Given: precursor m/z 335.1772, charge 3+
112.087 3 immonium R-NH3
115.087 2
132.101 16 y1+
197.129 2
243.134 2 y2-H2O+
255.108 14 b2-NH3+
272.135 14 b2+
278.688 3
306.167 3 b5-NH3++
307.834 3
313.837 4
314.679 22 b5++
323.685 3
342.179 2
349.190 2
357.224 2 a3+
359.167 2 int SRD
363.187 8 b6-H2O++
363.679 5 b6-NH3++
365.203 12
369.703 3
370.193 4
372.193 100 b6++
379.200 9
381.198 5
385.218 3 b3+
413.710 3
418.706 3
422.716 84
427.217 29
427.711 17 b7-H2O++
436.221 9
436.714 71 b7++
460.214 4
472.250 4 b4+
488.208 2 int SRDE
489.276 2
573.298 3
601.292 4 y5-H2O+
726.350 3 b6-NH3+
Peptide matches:
- DRLSRDEL [0.99]
Mods: none; Molecular formula: C40H70N14O16; Calculated mass: 1002.5094 Da; Protein: Collagen alpha-1(VI) chain (COL6A1, P12109); Position in protein: 643-650; Taxon: Homo sapiens; Precursor neutral mass: 1002.510 Da; Residues the ladder does not order: D1-R2

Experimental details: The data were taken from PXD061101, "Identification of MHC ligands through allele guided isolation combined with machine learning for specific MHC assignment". The biological source of the sample is Homo sapiens. These are peptides measured without any protease digest. Instrument: Q Exactive (fragmentation by HCD).